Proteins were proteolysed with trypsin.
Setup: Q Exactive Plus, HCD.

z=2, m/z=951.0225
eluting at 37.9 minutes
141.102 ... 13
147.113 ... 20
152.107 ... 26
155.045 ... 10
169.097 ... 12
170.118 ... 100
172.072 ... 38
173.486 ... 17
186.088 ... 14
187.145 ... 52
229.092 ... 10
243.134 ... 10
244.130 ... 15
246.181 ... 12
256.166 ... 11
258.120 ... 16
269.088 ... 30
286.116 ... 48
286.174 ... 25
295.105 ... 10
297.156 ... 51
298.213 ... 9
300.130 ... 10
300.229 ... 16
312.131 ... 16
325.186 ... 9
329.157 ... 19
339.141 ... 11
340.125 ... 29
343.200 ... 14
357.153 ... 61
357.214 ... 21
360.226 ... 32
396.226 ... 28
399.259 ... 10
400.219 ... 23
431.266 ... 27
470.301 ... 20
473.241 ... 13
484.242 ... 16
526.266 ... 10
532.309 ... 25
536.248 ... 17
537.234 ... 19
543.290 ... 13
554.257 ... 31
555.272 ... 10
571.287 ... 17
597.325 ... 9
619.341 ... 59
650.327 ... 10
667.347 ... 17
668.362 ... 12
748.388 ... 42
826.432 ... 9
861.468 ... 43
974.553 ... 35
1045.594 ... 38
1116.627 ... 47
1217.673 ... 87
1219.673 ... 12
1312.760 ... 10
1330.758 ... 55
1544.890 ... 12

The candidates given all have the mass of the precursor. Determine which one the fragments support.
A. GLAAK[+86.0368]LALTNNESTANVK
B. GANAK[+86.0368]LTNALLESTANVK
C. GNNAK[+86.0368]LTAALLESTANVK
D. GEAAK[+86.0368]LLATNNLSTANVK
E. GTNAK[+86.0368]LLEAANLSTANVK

Candidate C. Totals of matched b and y ions: 7 for A, 10 for B, 18 for C, 6 for D and 6 for E.

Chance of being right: 90%
Assignments: 147.113 = y1; 155.045 = b2-NH3; 172.072 = b2; 186.088 = int NA; 229.092 = int NN; 243.134 = int LE; 244.130 = int TAA; 246.181 = y2; 256.166 = int AAL; 258.120 = a3; 269.088 = b3-NH3; 286.116 = b3; 286.174 = int AK[+86.0368]; 298.213 = int ALL; 300.130 = int NNA; 329.157 = a4; 339.141 = b4-H2O; 340.125 = b4-NH3; 343.200 = y3-NH3; 357.153 = b4; 357.214 = int LTAA; 360.226 = y3; 399.259 = int AK[+86.0368]L; 400.219 = int NAK[+86.0368]; 431.266 = y4; 532.309 = y5; 543.290 = a5; 554.257 = b5-NH3; 571.287 = b5; 619.341 = y6; 667.347 = b6-NH3; 748.388 = y7; 861.468 = y8; 974.553 = y9; 1045.594 = y10; 1116.627 = y11; 1217.673 = y12; 1312.760 = y13-H2O; 1330.758 = y13; 1544.890 = y14